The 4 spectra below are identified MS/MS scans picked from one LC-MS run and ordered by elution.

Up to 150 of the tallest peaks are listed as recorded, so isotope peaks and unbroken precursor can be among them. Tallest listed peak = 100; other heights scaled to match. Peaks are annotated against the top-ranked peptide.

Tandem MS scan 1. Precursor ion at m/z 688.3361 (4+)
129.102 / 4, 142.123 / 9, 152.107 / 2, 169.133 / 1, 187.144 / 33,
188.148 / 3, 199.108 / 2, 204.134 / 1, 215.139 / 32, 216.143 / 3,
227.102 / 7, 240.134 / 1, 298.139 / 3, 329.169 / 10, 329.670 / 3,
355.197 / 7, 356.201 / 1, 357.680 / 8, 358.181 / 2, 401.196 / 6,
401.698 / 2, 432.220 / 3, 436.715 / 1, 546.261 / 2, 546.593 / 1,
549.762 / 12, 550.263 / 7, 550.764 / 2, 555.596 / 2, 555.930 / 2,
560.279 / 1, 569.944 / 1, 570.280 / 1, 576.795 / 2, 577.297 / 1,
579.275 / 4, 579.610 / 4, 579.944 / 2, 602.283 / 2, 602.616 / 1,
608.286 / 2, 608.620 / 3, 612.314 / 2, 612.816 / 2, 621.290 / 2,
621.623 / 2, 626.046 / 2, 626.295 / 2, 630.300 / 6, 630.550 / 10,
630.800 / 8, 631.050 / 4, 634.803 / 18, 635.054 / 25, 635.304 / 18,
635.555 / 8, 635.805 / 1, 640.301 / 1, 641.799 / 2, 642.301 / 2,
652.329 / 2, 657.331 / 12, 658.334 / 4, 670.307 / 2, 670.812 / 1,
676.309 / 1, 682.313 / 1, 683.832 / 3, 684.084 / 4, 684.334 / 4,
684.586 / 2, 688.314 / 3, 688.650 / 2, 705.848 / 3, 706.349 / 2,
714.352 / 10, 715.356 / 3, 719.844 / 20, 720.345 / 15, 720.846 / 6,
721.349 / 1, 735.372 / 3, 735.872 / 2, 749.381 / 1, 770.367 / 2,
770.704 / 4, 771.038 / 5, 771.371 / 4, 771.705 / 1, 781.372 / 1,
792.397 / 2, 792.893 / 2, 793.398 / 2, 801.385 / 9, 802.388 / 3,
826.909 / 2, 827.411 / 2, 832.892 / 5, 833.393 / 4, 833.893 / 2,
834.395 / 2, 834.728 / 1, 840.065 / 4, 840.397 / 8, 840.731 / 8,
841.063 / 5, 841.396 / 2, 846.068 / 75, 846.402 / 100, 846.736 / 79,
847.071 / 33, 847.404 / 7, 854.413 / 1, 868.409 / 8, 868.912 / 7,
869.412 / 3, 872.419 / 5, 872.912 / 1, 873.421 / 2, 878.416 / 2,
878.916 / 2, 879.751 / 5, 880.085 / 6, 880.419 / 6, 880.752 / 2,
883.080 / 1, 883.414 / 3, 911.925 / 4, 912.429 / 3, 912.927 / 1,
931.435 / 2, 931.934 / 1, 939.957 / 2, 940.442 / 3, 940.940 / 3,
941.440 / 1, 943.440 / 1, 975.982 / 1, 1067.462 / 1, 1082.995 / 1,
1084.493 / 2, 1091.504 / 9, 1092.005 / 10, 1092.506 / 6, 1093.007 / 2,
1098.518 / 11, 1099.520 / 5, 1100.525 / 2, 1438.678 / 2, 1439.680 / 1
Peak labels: y2 +GK = 204.134, y4 +NN = 432.220, y5 +Q = 560.279, y6 +P = 657.331, y6²⁺ = 329.169, y7 +G = 714.352, y7²⁺ = 357.680, y8 +S = 801.385, y8²⁺ = 401.196, y9 +A = 872.419, y9²⁺ = 436.715, y11 +PE = 1098.518, y11²⁺ = 549.762, y15²⁺ = 735.372, y18²⁺ +GND = 878.416, y22²⁺ = 1091.504, y23³⁺ +K = 770.704, y25³⁺ +PE = 846.068, y25⁴⁺ = 634.803, y26³⁺ +T = 879.751, b2 +IT = 215.139, b16²⁺ = 826.909, b18²⁺ +PE = 939.957, y1-H2O = 129.102, y6-NH3 = 640.301, y9-H2O = 854.413, b13-NH3²⁺ = 676.309, a2 = 187.144, precursor-H2O⁴⁺ = 683.832, precursor-NH3⁴⁺ = 684.084, int TP = 199.108, int PE = 227.102, int PAE = 298.139, int PEK = 355.197, int PEKPAE = 652.329, a2 13C = 188.148, b2 13C = 216.143, y6²⁺ 13C = 329.670, int PEK 13C = 356.201, y7²⁺ 13C = 358.181, y8²⁺ 13C = 401.698, y11²⁺ 13C = 550.263, y11²⁺ 13C2 = 550.764, y25⁴⁺ 13C = 635.054, y25⁴⁺ 13C2 = 635.304, y25⁴⁺ 13C3 = 635.555, y6 13C = 658.334, precursor-NH3⁴⁺ 13C = 684.334, precursor-NH3⁴⁺ 13C2 = 684.586, y7 13C = 715.356, y15²⁺ 13C = 735.872, y23³⁺ 13C = 771.038, y23³⁺ 13C2 = 771.371, y23³⁺ 13C3 = 771.705, y8 13C = 802.388, b16²⁺ 13C = 827.411, y25³⁺ 13C = 846.402, y25³⁺ 13C2 = 846.736, y25³⁺ 13C3 = 847.071, y9 13C = 873.421, y18²⁺ 13C = 878.916, y26³⁺ 13C = 880.085, y26³⁺ 13C2 = 880.419, y26³⁺ 13C3 = 880.752, y22²⁺ 13C = 1092.005, y22²⁺ 13C2 = 1092.506, y22²⁺ 13C3 = 1093.007, y11 13C = 1099.520, y11 13C2 = 1100.525
Potential peptides:
* ITPEKPAEEGNDSKGVPEASGPQNNGK | 0.99
Theoretical neutral mass: 2749.3155 Da

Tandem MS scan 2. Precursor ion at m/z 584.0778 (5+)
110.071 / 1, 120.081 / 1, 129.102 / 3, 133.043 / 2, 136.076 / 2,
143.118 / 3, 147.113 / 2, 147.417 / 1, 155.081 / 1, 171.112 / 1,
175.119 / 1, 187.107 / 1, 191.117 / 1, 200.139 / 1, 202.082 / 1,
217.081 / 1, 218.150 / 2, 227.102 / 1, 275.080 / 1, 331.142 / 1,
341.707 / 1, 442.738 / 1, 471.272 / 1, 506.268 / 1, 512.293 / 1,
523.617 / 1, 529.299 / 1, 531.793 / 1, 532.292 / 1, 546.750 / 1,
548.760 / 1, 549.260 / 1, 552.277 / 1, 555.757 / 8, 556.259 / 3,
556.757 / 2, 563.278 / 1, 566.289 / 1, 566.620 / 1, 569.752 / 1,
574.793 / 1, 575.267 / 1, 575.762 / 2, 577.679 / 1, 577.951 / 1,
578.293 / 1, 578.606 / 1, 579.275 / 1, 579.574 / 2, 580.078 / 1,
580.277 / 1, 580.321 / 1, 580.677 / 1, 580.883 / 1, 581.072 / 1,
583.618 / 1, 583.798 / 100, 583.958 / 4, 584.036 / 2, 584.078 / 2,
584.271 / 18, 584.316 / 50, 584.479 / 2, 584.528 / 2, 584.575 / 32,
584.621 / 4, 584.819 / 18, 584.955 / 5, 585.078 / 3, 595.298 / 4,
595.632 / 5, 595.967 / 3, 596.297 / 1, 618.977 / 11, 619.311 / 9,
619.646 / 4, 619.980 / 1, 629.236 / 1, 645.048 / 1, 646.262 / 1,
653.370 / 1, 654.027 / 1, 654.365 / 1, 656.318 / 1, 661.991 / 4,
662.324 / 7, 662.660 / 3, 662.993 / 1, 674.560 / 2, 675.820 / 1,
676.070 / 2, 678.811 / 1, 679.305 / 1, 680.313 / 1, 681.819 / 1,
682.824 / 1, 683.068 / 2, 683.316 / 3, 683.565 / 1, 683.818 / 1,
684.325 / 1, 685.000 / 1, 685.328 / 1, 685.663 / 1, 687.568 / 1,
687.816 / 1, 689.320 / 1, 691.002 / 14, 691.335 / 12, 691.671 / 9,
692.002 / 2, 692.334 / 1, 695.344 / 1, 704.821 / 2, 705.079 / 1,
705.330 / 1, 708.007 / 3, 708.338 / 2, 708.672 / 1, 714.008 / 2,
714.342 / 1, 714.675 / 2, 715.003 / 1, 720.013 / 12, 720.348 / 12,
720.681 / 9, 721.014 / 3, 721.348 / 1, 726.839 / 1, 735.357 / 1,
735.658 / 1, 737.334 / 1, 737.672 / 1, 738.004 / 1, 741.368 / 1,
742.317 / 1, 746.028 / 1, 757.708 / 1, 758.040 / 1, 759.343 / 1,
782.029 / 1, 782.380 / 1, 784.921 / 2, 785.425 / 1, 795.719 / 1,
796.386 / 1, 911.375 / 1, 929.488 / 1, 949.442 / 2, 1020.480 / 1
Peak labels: y1 +R = 175.119, y7²⁺ = 442.738, y13²⁺ = 735.357, y15³⁺ +AR = 566.289, y16³⁺ +S = 595.298, y17³⁺ +A = 618.977, y18³⁺ +E = 661.991, y19³⁺ +S = 691.002, y20³⁺ +S = 720.013, y21³⁺ +L = 757.708, y22³⁺ +N = 795.719, b2 +GL = 171.112, b3 +C(+57.02) = 331.142, b6 +NSN = 646.262, b7 +L = 759.343, y13-NH3²⁺ = 726.839, b6-NH3 = 629.236, b7-NH3 = 742.317, a2 = 143.118, precursor-NH3⁵⁺ = 580.677, precursor⁵⁺ = 584.078, int NS = 202.082, int SE = 217.081, int C(+57.02)N = 275.080, H immonium = 110.071, C(cam) immonium = 133.043, y15³⁺ 13C = 566.620, precursor-NH3⁵⁺ 13C = 580.883, y16³⁺ 13C = 595.632, y16³⁺ 13C2 = 595.967, y16³⁺ 13C3 = 596.297, y17³⁺ 13C = 619.311, y17³⁺ 13C2 = 619.646, y17³⁺ 13C3 = 619.980, y18³⁺ 13C = 662.324, y18³⁺ 13C2 = 662.660, y18³⁺ 13C3 = 662.993, y19³⁺ 13C = 691.335, y19³⁺ 13C2 = 691.671, y19³⁺ 13C3 = 692.002, y20³⁺ 13C = 720.348, y20³⁺ 13C2 = 720.681, y20³⁺ 13C3 = 721.014, y21³⁺ 13C = 758.040
Potential peptides:
* GLC(+57.02)NSNLSSEASARPSGTQDELHSSRR | 0.99
Theoretical neutral mass: 2915.3540 Da

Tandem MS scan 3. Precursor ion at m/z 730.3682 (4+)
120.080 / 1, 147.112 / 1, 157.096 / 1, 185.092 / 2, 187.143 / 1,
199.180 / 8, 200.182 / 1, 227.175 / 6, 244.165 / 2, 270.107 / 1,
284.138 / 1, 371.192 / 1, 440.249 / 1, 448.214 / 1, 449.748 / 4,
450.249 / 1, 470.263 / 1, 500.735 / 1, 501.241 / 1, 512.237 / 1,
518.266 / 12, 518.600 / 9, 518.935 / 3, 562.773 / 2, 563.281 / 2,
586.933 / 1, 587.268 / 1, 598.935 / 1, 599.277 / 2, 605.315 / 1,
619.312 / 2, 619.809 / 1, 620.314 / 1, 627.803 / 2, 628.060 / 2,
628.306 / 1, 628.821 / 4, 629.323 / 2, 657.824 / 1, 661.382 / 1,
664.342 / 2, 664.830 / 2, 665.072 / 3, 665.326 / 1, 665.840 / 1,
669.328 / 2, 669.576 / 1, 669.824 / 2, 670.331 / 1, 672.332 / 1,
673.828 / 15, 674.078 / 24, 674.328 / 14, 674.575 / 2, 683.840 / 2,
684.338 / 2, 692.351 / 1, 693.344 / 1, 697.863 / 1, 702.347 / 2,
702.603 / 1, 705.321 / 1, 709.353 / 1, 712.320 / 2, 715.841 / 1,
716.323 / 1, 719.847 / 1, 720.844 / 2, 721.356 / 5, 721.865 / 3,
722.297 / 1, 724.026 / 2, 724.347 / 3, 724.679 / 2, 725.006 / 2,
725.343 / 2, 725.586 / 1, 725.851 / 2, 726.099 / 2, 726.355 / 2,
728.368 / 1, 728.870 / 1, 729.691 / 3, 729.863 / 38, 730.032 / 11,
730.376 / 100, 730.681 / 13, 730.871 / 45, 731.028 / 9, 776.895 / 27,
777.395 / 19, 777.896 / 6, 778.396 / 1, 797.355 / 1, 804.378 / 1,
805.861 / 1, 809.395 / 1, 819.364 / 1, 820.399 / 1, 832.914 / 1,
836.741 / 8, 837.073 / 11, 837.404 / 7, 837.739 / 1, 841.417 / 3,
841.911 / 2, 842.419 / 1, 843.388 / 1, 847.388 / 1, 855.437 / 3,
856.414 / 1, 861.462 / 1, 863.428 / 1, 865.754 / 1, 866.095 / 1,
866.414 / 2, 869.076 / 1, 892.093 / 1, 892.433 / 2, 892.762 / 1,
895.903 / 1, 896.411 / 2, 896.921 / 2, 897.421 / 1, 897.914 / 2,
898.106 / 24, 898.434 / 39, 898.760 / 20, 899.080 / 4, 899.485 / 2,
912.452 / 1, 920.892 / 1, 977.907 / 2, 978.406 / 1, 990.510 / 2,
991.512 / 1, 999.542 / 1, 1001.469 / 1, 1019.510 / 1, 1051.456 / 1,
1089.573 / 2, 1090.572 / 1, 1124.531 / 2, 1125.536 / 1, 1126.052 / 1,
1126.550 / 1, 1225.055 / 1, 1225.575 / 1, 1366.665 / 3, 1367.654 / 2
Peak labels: y1 +K = 147.112, y2 +P = 244.165, y8²⁺ = 449.748, y9 +T = 999.542, y21²⁺ = 1126.052, y22³⁺ +C(+57.02) = 804.378, y23³⁺ +P = 836.741, y24³⁺ +S = 865.754, y25³⁺ +P = 898.106, y25⁴⁺ = 673.828, b2 +IL = 227.175, b16²⁺ = 866.414, y12-H2O²⁺ = 628.821, y13-H2O²⁺ = 672.332, a2 = 199.180, precursor-NH3⁴⁺ = 726.099, a2 13C = 200.182, y8²⁺ 13C = 450.249, y12-H2O²⁺ 13C = 629.323, y25⁴⁺ 13C = 674.078, y25⁴⁺ 13C2 = 674.328, y25⁴⁺ 13C3 = 674.575, precursor-NH3⁴⁺ 13C = 726.355, y23³⁺ 13C = 837.073, y23³⁺ 13C2 = 837.404, y23³⁺ 13C3 = 837.739, y24³⁺ 13C = 866.095, y25³⁺ 13C = 898.434, y21²⁺ 13C = 1126.550
Potential peptides:
* ILPSPC(+57.02)PSPHSQKQSSTSTPLEDSIPK | 0.90
Theoretical neutral mass: 2917.4491 Da

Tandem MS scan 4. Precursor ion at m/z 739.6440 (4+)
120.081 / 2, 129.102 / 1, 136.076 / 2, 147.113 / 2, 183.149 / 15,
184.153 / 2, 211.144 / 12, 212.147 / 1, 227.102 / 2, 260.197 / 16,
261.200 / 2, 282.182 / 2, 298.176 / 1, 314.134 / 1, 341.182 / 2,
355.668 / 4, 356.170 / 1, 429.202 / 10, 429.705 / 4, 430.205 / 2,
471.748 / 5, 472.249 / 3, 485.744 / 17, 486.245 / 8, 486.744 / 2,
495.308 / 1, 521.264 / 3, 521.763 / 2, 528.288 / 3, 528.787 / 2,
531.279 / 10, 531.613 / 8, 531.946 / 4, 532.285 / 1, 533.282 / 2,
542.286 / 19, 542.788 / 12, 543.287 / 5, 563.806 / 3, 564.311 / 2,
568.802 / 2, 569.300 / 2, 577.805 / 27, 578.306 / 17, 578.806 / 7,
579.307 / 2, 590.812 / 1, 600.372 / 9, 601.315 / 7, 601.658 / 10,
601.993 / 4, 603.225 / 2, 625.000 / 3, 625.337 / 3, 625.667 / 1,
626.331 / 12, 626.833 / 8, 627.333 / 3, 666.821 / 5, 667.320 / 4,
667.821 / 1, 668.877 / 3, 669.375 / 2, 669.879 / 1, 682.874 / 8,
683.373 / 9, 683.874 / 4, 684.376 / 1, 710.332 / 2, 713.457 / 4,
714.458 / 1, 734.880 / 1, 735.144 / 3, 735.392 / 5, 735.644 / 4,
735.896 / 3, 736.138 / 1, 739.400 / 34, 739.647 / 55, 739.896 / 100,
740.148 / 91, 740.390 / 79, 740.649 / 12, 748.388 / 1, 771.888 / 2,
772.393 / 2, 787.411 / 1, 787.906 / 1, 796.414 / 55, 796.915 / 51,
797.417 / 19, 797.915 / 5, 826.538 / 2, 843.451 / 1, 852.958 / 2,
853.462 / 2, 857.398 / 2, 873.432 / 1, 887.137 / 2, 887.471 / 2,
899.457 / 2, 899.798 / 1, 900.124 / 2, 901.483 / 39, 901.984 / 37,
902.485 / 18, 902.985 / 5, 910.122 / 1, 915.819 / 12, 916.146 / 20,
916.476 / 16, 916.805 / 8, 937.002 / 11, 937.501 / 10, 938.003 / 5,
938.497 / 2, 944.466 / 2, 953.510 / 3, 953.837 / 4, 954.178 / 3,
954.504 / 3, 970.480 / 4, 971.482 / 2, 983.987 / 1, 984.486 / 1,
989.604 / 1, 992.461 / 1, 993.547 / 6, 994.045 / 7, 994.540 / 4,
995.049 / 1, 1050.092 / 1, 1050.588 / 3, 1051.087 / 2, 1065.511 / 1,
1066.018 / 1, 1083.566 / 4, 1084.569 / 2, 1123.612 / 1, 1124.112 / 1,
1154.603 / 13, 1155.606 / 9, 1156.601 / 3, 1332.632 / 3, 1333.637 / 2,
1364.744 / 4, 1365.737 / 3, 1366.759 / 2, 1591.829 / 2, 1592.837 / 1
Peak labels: y1 +K = 147.113, y2 +I = 260.197, y5 +PKD = 600.372, y6 +L = 713.457, y7 +L = 826.538, y8 +Y = 989.604, y8²⁺ = 495.308, y12²⁺ = 683.373, y14 +PE = 1591.829, y14²⁺ = 796.414, y14³⁺ = 531.279, y15²⁺ +I = 852.958, y16²⁺ +P = 901.483, y17²⁺ +A = 937.002, y17³⁺ = 625.000, y18²⁺ +L = 993.547, y19²⁺ +L = 1050.092, y20²⁺ +F = 1123.612, y25³⁺ = 915.819, y26³⁺ +L = 953.510, b2 +PL = 211.144, b3 +S = 298.176, b7 = 710.332, b7²⁺ = 355.668, b8 +F = 857.398, b8²⁺ = 429.202, b9 +L = 970.480, b9²⁺ = 485.744, b10 +L = 1083.566, b10²⁺ = 542.286, b11 +A = 1154.603, b11²⁺ = 577.805, b12²⁺ +P = 626.331, b13 +I = 1364.744, b13²⁺ = 682.874, b19²⁺ = 983.987, b20²⁺ +Y = 1065.511, b25³⁺ = 899.457, y1-H2O = 129.102, y14-H2O²⁺ = 787.411, b10-H2O²⁺ = 533.282, b11-H2O²⁺ = 568.802, a2 = 183.149, precursor-H2O⁴⁺ = 735.144, precursor-NH3⁴⁺ = 735.392, precursor⁴⁺ = 739.647, int PE = 227.102, int LAP = 282.182, int PES = 314.134, int PKD = 341.182, int PESSSD = 603.225, F immonium = 120.081, Y immonium = 136.076, a2 13C = 184.153, b2 13C = 212.147, y2 13C = 261.200, b7²⁺ 13C = 356.170, b8²⁺ 13C = 429.705, b8²⁺ 13C2 = 430.205, b9²⁺ 13C = 486.245, b9²⁺ 13C2 = 486.744, y14³⁺ 13C = 531.613, y14³⁺ 13C2 = 531.946, y14³⁺ 13C3 = 532.285, b10²⁺ 13C = 542.788, b10²⁺ 13C2 = 543.287, b11-H2O²⁺ 13C = 569.300, b11²⁺ 13C = 578.306, b11²⁺ 13C2 = 578.806, b11²⁺ 13C3 = 579.307, y17³⁺ 13C = 625.337, y17³⁺ 13C2 = 625.667, b12²⁺ 13C = 626.833, b12²⁺ 13C2 = 627.333, y12²⁺ 13C = 683.874, y12²⁺ 13C2 = 684.376, y6 13C = 714.458, precursor-NH3⁴⁺ 13C = 735.644, precursor-NH3⁴⁺ 13C2 = 735.896, precursor⁴⁺ 13C = 739.896, precursor⁴⁺ 13C2 = 740.148, y14-H2O²⁺ 13C = 787.906, y14²⁺ 13C = 796.915, y14²⁺ 13C2 = 797.417, y14²⁺ 13C3 = 797.915, y15²⁺ 13C = 853.462, b25³⁺ 13C = 899.798, y16²⁺ 13C = 901.984, y16²⁺ 13C2 = 902.485, y16²⁺ 13C3 = 902.985, y25³⁺ 13C = 916.146, y25³⁺ 13C2 = 916.476, y25³⁺ 13C3 = 916.805, y17²⁺ 13C = 937.501, y17²⁺ 13C2 = 938.003, y17²⁺ 13C3 = 938.497, y26³⁺ 13C = 953.837, y26³⁺ 13C2 = 954.178, y26³⁺ 13C3 = 954.504, b9 13C = 971.482, b19²⁺ 13C = 984.486, y18²⁺ 13C = 994.045, y18²⁺ 13C2 = 994.540, y18²⁺ 13C3 = 995.049, y19²⁺ 13C = 1050.588, y19²⁺ 13C2 = 1051.087, b20²⁺ 13C = 1066.018, b10 13C = 1084.569, y20²⁺ 13C = 1124.112, b11 13C = 1155.606, b11 13C2 = 1156.601, b13 13C = 1365.737, y14 13C = 1592.837
Potential peptides:
* PLSMSGHFLLAPIPESSSDYLLPKDIK | 0.99
Theoretical neutral mass: 2954.5463 Da

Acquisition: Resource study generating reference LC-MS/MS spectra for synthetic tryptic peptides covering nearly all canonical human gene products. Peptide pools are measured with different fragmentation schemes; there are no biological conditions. The sample: run type: standard. Fragmentation type: HCD. The peptides are synthetic standards.